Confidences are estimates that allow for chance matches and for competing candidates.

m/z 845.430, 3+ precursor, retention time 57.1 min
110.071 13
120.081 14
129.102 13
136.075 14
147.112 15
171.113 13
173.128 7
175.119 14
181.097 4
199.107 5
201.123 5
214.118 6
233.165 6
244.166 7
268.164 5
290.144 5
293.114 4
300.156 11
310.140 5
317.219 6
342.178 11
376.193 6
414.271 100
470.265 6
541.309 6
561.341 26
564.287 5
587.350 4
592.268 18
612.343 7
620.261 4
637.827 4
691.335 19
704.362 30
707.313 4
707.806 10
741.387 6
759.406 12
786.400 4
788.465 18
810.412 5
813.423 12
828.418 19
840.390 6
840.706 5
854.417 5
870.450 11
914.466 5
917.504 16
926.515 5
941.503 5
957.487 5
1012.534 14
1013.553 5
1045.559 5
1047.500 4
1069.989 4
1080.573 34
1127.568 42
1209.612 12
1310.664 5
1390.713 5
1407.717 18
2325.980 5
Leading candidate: VNQKAAESLADPTEYENLFPGLK
Chance of being right: 0.99
Mods: none | Chemical formula: C113H176N28O38 | Calculated mass: 2533.2700 Da | Matched intensity: 70% | Bond coverage: 19 of 22 | Protein's organism: Homo sapiens | Precursor neutral mass: 2533.268 Da
Fragment ions:
110.071 13 n/a
120.081 14 immonium F
129.102 13 y(1)-H2O
136.075 14 immonium Y
147.112 15 y(1)
171.113 13 internal GL
173.128 7 internal SL-CO
175.119 14 n/a
181.097 4 internal PT-H2O
199.107 5 internal PT
201.123 5 internal SL
214.118 6 b(2)
233.165 6 n/a
244.166 7 n/a
268.164 5 internal PGL
290.144 5 n/a
293.114 4 internal EY
300.156 11 internal LAD
310.140 5 n/a
317.219 6 y(3)
342.178 11 b(3)
376.193 6 n/a
414.271 100 y(4)
470.265 6 b(4)
541.309 6 b(5)
561.341 26 y(5)
564.287 5 b(11) 2+
587.350 4 n/a
592.268 18 n/a
612.343 7 b(6)
620.261 4 n/a
637.827 4 n/a
691.335 19 n/a
704.362 30 y(12) 2+
707.313 4 n/a
707.806 10 n/a
741.387 6 b(7)
759.406 12 n/a
786.400 4 n/a
788.465 18 y(7)
810.412 5 b(8)-H2O
813.423 12 n/a
828.418 19 b(8)
840.390 6 n/a
840.706 5 n/a
854.417 5 n/a
870.450 11 n/a
914.466 5 n/a
917.504 16 y(8)
926.515 5 n/a
941.503 5 b(9)
957.487 5 n/a
1012.534 14 b(10)
1013.553 5 n/a
1045.559 5 n/a
1047.500 4 n/a
1069.989 4 n/a
1080.573 34 y(9)
1127.568 42 b(11)
1209.612 12 y(10)
1310.664 5 y(11)
1390.713 5 n/a
1407.717 18 y(12)
2325.980 5 n/a

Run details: The material is from Homo sapiens. Digested with trypsin. Frag. method: HCD.